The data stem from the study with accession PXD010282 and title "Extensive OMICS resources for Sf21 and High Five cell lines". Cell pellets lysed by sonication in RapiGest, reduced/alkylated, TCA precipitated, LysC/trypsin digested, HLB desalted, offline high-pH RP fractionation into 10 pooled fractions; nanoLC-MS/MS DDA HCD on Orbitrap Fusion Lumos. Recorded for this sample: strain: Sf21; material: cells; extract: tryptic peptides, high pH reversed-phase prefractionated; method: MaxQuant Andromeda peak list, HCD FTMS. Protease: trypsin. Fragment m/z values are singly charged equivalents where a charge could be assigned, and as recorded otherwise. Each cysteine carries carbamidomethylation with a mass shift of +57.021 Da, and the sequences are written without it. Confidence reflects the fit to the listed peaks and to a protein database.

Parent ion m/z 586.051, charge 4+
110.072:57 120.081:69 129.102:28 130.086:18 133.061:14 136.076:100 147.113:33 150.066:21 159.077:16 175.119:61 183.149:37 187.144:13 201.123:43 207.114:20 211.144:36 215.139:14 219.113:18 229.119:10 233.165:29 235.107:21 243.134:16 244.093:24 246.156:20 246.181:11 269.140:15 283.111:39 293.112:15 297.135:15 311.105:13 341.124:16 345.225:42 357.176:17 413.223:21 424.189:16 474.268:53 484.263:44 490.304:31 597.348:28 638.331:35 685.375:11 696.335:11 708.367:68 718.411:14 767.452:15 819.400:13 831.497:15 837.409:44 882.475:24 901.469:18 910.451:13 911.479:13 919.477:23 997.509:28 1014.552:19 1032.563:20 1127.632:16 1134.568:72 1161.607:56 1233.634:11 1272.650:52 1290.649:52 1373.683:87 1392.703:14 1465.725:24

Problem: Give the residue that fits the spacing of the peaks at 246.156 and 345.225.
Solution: Taking the difference yields 99.069, in agreement with valine (V), residue mass 99.068.

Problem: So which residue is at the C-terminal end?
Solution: R, arginine.

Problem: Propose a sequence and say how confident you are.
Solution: PLVTHHFSLEETLEAYEVAR
Probability: 0.98

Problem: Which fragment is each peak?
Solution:
mz,ion
175.119,y1
246.156,y2
345.225,y3
474.268,y4
708.367,y6
837.409,y7
211.144,b2
685.375,b6
919.477,b8
1032.563,b9
1161.607,b10
1290.649,b11
819.400,y7-H2O
901.469,b8-H2O
1014.552,b9-H2O
1373.683,b12-H2O
183.149,a2
187.144,internal TL-CO
201.123,internal VT
207.114,internal FS-CO
215.139,internal TL
229.119,internal EV
235.107,internal FS
243.134,internal LE
293.112,internal YE
110.072,imm(H)
120.081,imm(F)
136.076,imm(Y)

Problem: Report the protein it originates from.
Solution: Sorbitol dehydrogenase (LOC118274164, A0A9R0EPK3, Spodoptera frugiperda), residues 317 to 336; the same sequence is also encoded elsewhere (other genes: 1).

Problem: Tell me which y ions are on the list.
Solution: y1, y2, y3, y4, y6 and y7.

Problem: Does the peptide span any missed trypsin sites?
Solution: No missed cleavages.